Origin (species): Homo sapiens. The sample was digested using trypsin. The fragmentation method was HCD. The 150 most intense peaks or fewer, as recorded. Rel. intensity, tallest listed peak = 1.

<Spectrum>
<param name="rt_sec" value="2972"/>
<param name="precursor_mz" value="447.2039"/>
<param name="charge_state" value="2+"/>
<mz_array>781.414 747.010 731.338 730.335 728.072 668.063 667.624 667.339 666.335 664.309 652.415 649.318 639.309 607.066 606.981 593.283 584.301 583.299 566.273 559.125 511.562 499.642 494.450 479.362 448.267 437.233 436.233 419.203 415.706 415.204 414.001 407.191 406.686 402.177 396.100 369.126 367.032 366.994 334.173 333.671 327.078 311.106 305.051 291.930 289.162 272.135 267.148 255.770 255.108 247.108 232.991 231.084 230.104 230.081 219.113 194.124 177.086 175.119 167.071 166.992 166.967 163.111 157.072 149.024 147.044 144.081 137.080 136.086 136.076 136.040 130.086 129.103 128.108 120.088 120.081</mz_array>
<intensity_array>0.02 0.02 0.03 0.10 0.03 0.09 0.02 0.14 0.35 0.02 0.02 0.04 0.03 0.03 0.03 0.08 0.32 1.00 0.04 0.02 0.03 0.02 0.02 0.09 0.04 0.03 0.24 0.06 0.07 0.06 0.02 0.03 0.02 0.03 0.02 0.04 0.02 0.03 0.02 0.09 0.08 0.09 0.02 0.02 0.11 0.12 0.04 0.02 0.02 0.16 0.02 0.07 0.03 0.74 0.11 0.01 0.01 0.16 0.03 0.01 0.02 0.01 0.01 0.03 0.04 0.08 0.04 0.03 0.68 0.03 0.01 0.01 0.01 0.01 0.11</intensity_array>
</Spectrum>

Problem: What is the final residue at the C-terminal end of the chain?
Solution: Arginine, written R.

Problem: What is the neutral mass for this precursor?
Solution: Computed: 892.393 Da. Method: (m/z − 1.00728) × 2.

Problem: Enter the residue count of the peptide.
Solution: The peptide has 6 residues.

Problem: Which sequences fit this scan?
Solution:
  YM[+15.9949]FFNR - 99%

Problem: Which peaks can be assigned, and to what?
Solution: 120.081 [imm. F] | 136.076 [imm. Y] | 137.080 [imm. Y+i] | 175.119 [y1] | 247.108 [b2-CH4SO] | 272.135 [y2-NH3] | 289.162 [y2] | 311.106 [b2] | 415.204 [p-CH4SO(2+)] | 415.706 [p-CH4SO(2+)+i] | 419.203 [y3-NH3] | 436.233 [y3] | 437.233 [y3+i] | 566.273 [y4-NH3] | 583.299 [y4] | 584.301 [y4+i] | 666.335 [y5-CH4SO] | 667.339 [y5-CH4SO+i] | 730.335 [y5] | 731.338 [y5+i]

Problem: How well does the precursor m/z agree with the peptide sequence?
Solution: Theoretical m/z = 447.2024, thus error = +3.5 ppm.

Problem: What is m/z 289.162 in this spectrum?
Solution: The signal at m/z 289.162 is annotated y2: the last 2 residues (NR), charge 1+.

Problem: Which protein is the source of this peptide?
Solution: Pre-rRNA-processing protein TSR1 homolog (TSR1, Q2NL82), residues 715 to 720.

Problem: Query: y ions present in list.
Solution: y1, y2, y3, y4 and y5.